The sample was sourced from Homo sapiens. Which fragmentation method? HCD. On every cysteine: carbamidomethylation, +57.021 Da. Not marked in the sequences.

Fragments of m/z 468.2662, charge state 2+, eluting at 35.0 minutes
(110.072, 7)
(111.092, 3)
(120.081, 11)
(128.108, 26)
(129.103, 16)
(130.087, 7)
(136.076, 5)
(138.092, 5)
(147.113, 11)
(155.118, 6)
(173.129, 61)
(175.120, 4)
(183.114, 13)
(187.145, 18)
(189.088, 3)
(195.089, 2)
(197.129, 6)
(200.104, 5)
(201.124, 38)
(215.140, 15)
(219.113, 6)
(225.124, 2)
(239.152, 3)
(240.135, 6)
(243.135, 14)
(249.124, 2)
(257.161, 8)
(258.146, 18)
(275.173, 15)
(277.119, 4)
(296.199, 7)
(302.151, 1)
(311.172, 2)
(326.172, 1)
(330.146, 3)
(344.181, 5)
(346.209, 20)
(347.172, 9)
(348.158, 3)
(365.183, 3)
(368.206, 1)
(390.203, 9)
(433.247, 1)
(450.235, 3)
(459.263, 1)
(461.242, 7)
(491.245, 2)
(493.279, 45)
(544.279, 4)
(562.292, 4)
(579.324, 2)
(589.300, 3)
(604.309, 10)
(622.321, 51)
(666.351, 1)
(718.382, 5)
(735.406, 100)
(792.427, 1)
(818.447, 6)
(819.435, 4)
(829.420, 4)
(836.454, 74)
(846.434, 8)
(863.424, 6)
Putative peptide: VTLEFAQK [almost certain]
PTMs: none | Formula: C43H70N10O13 | Theoretical neutral mass: 934.5124 Da | Mass error: +5.8 ppm | Matched intensity: 84% | Backbone bonds with an ion: 7 of 7 | Taxon: Homo sapiens | Order not fixed by the main ion series: none
Ions assigned: y1+ (147.113), y2+ (275.173), y3+ (346.209), y4+ (493.279), y5+ (622.321), y6+ (735.406), y6++ (368.206), y7+ (836.454), b2+ (201.124), y1-H2O+ (129.103), y1-NH3+ (130.087), y2-H2O+ (257.161), y2-NH3+ (258.146), y5-H2O+ (604.309), y6-NH3+ (718.382), y7-H2O+ (818.447), y7-NH3+ (819.435), b2-H2O+ (183.114), b3-H2O+ (296.199), a2+ (173.129), prec-H2O++ (459.263), internal TL-CO (187.145), internal TL-H2O (197.129), internal AQ (200.104), internal TL (215.140), internal FA (219.113), internal LE-H2O (225.124), internal LE (243.135), internal EF-CO (249.124), internal EF (277.119), internal TLE-H2O (326.172), internal EFA-H2O (330.146), internal TLE (344.181), internal FAQ (347.172), internal EFA (348.158), internal LEF (390.203), internal LEFA (461.242), F immonium (120.081)